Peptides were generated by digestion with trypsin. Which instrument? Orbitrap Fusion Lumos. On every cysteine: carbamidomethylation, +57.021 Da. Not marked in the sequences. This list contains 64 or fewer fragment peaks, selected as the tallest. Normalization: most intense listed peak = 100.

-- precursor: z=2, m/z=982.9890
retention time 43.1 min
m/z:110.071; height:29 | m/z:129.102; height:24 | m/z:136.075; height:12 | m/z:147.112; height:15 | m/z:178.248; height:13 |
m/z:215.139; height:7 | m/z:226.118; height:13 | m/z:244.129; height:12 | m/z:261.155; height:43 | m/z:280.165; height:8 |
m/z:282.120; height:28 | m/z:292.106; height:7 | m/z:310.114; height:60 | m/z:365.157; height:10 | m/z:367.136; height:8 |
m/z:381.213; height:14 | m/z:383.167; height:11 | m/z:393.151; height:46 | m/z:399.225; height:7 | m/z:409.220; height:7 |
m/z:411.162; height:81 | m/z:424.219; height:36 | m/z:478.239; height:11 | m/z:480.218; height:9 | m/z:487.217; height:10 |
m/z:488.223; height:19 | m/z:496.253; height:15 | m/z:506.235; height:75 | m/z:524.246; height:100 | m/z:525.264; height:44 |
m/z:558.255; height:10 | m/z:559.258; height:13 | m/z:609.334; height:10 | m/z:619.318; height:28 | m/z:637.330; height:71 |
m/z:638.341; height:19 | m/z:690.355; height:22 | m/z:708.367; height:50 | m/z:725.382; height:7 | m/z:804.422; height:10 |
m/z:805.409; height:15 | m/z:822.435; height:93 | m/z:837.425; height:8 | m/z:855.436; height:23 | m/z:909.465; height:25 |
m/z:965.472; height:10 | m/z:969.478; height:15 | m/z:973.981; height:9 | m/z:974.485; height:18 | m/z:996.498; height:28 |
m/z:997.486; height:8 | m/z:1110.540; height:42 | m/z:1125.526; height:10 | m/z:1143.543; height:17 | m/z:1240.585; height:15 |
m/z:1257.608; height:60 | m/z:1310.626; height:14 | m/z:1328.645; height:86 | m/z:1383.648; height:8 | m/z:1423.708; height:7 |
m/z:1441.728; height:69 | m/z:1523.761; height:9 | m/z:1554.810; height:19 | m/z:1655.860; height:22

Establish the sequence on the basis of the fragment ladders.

A neutral mass of 1963.963 Da follows from the precursor at m/z 982.9890 with charge 2+.

y fragments, read from the C-terminus, starting with one water and one proton (19.018):
y1 147.112: +128.094 = K
y2 261.155: +114.043 = N
y3 424.219: +163.064 = Y
y4 525.264: +101.045 = T
y6 725.382: +200.118 = a gap (could be L/I + S, or T + V, in either order)
y7 822.435: +97.053 = P
y8 909.465: +87.030 = S
y9 996.498: +87.033 = S
y10 1110.540: +114.042 = N
y11 1257.608: +147.068 = F
y12 1328.645: +71.037 = A
y13 1441.728: +113.083 = L/I
y14 1554.810: +113.082 = L/I
y15 1655.860: +101.050 = T
Step from the final y ion to the whole peptide (MH+): 309.11 = a stretch that the mass alone does not identify

b ions, from the N-terminus, starting at a proton (1.007):
b(n) 310.114: +309.107 = a stretch that the mass alone does not identify
b(n) 411.162: +101.048 = T
b(n) 524.246: +113.084 = L/I
b(n) 637.330: +113.084 = L/I
b(n) 708.367: +71.037 = A
b(n) 855.436: +147.069 = F
b(n) 969.478: +114.042 = N
b(n) 1143.543: +174.065 = a gap consistent with S + S
b(n) 1240.585: +97.042 = P

Reading, N- to C-terminus: <gap 309.107>TLLAFNSSP<gap 200.118>TYNK (unresolved stretches are given as masses). Each L may be isoleucine.

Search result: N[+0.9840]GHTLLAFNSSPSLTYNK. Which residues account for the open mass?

N[+0.9840]GH weighs 309.107, for the gap of 309.107.
SL weighs 200.116, for the gap of 200.118.
The peptide's calculated mass is 1963.964 Da.

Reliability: 0.99
Marked peaks: 147.112 = y1; 261.155 = y2; 424.219 = y3; 525.264 = y4; 725.382 = y6; 822.435 = y7; 909.465 = y8; 996.498 = y9; 1110.540 = y10; 1257.608 = y11; 1328.645 = y12; 1441.728 = y13; 1554.810 = y14; 1655.860 = y15; 310.114 = b3; 411.162 = b4; 524.246 = b5; 637.330 = b6; 708.367 = b7; 855.436 = b8; 969.478 = b9; 1143.543 = b11; 1240.585 = b12; 129.102 = y1-H2O; 244.129 = y2-NH3; 804.422 = y7-H2O; 805.409 = y7-NH3; 292.106 = b3-H2O; 393.151 = b4-H2O; 506.235 = b5-H2O; 619.318 = b6-H2O; 690.355 = b7-H2O; 837.425 = b8-H2O; 1125.526 = b11-H2O; 282.120 = a3; 383.167 = a4; 496.253 = a5; 609.334 = a6; 973.981 = precursor-H2O 2+; 215.139 = int TL; 399.225 = int PSLT; 409.220 = int GHTL; 110.071 = immonium H; 136.075 = immonium Y; 974.485 = precursor-H2O 2+ iso1